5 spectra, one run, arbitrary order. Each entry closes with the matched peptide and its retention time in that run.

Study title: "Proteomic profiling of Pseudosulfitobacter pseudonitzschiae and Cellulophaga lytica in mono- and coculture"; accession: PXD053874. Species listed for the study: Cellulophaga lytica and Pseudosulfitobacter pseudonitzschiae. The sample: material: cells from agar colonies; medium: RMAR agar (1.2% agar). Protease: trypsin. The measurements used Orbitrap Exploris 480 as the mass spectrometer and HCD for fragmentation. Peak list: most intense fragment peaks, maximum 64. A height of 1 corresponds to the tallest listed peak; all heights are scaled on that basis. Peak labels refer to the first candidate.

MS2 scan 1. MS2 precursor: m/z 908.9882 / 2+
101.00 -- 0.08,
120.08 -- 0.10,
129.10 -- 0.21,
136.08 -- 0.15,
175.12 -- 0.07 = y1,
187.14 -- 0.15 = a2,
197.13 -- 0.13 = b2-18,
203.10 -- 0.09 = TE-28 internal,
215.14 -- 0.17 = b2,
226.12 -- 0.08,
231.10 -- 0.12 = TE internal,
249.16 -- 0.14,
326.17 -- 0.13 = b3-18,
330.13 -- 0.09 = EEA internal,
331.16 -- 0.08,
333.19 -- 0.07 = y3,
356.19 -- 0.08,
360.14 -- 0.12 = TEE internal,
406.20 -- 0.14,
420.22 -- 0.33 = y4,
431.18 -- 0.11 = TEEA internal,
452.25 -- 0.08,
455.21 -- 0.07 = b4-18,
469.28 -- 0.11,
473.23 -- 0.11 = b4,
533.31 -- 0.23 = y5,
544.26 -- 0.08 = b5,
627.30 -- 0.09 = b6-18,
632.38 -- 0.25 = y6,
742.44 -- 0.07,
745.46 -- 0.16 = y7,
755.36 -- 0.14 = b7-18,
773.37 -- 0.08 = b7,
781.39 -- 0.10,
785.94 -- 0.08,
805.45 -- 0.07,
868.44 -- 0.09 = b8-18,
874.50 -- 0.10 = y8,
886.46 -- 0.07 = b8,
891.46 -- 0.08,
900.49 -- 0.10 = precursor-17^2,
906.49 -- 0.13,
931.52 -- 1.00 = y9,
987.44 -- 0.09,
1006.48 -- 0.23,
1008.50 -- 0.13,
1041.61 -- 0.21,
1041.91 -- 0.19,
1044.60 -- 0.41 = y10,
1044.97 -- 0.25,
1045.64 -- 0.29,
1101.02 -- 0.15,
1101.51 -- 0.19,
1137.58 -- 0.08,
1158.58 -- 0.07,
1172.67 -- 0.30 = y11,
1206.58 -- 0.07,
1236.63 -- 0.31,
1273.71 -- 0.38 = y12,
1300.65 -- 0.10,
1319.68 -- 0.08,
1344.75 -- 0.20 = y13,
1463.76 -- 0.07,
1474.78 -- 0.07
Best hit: LTEEATQLGEIVISASR [confident, 99%]
tR = 38.7 min

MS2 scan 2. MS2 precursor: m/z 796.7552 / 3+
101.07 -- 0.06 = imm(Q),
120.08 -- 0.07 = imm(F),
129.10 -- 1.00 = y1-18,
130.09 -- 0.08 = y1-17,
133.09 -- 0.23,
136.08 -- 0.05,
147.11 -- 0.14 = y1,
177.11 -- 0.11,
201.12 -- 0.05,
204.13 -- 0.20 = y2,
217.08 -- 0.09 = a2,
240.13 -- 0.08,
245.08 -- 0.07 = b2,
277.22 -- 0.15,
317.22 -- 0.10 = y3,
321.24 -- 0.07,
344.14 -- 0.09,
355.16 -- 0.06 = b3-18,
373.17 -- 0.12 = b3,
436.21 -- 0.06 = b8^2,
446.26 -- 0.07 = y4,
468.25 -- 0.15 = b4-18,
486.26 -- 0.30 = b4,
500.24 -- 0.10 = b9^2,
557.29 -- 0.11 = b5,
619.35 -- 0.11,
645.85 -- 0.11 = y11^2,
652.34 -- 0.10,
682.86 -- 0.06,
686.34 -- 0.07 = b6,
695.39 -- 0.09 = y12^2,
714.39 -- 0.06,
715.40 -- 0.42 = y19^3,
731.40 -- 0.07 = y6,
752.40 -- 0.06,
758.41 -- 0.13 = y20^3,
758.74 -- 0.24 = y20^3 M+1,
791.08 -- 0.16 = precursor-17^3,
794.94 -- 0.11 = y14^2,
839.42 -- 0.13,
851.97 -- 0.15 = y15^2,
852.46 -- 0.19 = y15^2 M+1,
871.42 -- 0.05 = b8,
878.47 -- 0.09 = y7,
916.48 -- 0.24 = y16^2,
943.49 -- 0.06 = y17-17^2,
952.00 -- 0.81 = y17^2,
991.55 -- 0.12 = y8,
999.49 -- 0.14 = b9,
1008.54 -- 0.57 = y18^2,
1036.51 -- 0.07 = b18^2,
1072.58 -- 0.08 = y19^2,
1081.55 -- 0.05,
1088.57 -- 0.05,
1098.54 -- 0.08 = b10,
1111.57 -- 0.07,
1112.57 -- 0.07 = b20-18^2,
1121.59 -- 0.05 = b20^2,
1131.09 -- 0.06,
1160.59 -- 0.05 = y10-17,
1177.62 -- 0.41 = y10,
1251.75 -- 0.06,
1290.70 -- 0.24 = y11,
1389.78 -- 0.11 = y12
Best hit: DEKLAENAQVLGELFREELGK [confident, 99%]
tR = 44.4 min

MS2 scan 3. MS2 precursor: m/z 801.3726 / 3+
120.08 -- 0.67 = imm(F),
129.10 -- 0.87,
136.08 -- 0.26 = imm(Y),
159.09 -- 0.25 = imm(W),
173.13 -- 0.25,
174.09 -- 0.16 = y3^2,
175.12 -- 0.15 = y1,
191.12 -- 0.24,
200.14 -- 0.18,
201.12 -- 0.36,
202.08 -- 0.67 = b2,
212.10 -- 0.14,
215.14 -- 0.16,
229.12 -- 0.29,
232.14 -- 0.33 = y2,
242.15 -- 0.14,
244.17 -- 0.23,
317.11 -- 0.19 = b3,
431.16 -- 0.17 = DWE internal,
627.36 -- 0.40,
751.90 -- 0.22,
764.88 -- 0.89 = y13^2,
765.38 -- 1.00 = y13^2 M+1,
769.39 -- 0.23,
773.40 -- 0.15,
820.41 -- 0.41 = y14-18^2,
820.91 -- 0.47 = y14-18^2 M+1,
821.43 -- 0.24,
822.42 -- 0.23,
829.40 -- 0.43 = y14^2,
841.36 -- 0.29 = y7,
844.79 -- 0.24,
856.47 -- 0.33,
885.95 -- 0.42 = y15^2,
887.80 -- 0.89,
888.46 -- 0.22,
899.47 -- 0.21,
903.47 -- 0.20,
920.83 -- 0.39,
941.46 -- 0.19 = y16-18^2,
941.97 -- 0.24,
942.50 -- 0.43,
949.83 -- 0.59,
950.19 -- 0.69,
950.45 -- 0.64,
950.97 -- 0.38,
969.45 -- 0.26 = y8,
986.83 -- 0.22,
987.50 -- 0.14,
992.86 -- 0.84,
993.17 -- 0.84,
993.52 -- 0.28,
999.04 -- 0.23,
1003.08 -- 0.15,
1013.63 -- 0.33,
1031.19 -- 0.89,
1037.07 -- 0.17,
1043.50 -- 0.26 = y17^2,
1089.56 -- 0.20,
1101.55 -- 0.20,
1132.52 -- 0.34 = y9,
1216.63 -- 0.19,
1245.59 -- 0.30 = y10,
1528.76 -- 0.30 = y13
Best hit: NSDWEIEPSVLYKMFESDGR [confident, 99%]
tR = 47.5 min

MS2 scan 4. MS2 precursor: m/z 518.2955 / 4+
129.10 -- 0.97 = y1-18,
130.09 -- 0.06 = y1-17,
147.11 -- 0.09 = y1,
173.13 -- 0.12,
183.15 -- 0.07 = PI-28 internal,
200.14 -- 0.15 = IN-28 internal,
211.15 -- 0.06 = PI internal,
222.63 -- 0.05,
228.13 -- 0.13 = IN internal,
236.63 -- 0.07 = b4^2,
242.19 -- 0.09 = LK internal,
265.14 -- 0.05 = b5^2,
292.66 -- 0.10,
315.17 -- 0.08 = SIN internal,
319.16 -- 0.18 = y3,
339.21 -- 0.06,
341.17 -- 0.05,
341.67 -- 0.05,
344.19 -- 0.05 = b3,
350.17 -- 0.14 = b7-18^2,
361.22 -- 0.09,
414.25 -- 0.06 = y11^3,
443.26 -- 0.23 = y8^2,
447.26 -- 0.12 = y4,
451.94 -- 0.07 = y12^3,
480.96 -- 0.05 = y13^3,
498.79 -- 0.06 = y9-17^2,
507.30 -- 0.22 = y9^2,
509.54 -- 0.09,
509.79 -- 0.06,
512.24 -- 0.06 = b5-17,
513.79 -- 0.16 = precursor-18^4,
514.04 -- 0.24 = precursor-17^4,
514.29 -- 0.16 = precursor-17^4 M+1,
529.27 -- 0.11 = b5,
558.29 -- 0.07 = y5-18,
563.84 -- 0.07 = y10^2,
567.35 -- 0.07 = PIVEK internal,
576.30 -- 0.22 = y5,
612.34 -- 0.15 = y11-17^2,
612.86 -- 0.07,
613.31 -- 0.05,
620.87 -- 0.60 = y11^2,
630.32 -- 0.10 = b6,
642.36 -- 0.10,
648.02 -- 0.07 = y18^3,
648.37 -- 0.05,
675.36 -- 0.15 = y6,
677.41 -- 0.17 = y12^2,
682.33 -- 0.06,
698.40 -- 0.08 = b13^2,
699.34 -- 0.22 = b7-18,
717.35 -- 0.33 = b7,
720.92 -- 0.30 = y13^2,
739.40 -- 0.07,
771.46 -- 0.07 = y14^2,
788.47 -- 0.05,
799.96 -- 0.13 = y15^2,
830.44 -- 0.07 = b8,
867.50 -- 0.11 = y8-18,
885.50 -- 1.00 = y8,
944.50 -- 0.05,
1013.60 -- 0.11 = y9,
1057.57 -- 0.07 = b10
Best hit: KTNQGTSINLKPIVEKGDK [confident, 99%]
tR = 16.5 min

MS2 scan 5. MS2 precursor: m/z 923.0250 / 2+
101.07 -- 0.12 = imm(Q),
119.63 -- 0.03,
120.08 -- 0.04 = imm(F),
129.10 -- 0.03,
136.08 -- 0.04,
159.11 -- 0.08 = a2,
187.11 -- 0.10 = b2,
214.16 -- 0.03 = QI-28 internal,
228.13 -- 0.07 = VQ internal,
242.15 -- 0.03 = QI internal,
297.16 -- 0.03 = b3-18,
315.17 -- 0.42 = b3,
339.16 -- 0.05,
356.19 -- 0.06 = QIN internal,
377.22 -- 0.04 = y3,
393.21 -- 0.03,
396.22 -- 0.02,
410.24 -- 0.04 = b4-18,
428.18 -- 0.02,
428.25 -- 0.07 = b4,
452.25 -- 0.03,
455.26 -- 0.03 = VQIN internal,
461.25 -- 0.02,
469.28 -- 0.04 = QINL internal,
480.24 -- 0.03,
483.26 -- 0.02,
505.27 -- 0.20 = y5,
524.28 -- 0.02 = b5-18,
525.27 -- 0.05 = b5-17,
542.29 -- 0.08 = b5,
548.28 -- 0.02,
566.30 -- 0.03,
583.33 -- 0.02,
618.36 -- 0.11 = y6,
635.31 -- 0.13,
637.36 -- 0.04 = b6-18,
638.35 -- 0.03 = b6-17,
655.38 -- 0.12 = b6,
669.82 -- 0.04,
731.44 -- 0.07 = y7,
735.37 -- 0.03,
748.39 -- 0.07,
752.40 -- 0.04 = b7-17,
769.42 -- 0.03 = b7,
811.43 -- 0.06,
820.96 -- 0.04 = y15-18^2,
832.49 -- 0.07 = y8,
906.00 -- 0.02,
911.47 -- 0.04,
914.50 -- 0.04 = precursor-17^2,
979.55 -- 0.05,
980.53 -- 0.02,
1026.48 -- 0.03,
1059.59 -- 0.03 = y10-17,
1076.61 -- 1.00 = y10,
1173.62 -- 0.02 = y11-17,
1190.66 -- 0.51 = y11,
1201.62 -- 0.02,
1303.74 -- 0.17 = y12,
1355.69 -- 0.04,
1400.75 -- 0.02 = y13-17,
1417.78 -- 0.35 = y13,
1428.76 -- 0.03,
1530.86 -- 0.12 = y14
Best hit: SVQINLNPFTLIGATTR [probable, 90%]
tR = 48.6 min